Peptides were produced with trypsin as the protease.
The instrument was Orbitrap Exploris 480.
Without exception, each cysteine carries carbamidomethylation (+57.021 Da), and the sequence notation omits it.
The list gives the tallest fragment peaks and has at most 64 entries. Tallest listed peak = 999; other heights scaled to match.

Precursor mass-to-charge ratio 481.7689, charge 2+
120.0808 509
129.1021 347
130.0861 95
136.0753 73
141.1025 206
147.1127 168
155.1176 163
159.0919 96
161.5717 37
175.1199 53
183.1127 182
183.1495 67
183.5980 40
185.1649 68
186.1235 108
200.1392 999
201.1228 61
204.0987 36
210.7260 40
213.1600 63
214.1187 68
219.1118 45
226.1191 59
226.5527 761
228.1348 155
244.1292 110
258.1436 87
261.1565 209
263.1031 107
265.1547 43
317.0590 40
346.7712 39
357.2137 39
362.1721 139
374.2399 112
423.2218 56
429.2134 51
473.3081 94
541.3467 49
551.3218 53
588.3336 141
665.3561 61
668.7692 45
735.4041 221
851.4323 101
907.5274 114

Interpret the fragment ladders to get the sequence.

The precursor sits at m/z 481.7689 with charge 2+, so the neutral mass is 961.523 Da.

y series, read from the C-terminus, beginning at water plus a proton (19.018):
y1 147.1127: +128.0949 = K
y2 261.1565: +114.0438 = N
y3 374.2399: +113.0834 = L/I
y4 473.3081: +99.0682 = V
y5 588.3336: +115.0255 = D
y6 735.4041: +147.0705 = F
From: last y ion; to: whole peptide (MH+); difference: 227.13 = a gap (could be A + R, or L/I + N, or Q + V, in either order)

The steps fix [gap 227.13]FDVLNK, where a mass stands for residues that they leave open. Mass does not tell L from I, so L stands for either.

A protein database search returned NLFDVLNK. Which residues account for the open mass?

NL accounts for the 227.13 gap (calc. 227.127).
Total: 961.523 Da calculated, 961.523 Da from the precursor.

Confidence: high, 99%
Assigned peaks: 120.0808 = imm(F), 129.1021 = y1-H2O, 130.0861 = y1-NH3, 147.1127 = y1, 185.1649 = int VL-CO, 200.1392 = a2, 213.1600 = int VL, 228.1348 = b2, 244.1292 = y2-NH3, 261.1565 = y2, 263.1031 = int FD, 357.2137 = y3-NH3, 362.1721 = int FDV, 374.2399 = y3, 473.3081 = y4, 588.3336 = y5, 735.4041 = y6